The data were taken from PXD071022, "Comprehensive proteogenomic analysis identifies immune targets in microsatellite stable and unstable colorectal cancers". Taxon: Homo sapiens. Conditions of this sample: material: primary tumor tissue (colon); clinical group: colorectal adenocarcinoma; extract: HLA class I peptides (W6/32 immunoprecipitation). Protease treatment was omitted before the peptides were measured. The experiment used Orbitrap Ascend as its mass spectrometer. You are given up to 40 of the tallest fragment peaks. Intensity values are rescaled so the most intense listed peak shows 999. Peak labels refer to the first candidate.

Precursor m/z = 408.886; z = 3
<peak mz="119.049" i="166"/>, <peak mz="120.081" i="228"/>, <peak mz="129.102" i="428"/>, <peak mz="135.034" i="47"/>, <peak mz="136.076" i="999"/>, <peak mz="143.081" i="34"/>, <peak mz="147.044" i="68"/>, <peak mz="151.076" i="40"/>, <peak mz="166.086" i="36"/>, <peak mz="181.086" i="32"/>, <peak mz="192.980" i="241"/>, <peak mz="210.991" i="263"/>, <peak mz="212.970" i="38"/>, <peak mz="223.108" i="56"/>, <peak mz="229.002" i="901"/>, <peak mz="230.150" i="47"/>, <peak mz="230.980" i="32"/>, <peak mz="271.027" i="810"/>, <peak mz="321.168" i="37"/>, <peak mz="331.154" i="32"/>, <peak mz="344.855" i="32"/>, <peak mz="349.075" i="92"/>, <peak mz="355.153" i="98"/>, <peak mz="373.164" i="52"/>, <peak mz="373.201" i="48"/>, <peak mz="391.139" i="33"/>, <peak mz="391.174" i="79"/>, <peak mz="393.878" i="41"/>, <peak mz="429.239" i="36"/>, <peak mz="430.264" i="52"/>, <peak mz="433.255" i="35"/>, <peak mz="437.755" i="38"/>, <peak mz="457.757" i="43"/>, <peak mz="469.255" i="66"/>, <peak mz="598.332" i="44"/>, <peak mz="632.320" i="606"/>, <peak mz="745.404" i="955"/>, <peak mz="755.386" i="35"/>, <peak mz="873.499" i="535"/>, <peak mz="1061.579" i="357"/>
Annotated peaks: 120.081 = Imm-F, 136.076 = Imm-Y, 166.086 = y(1), 223.108 = a(2), 230.150 = internal TK, 373.201 = y(5)^2+, 430.264 = internal STKL, 433.255 = internal LYR, 469.255 = y(3), 632.320 = y(4), 745.404 = y(5), 873.499 = y(6), 1061.579 = y(8)
Top hit: YSTKLYRFF, almost certain
PTMs: none; Theoretical neutral mass: 1223.6339 Da; Matched intensity: 51%; Protein: BTB/POZ domain-containing protein 10 (BTBD10, Q9BSF8); Taxon: Homo sapiens; Order not shown by the fragments: S2-T3, R7-F8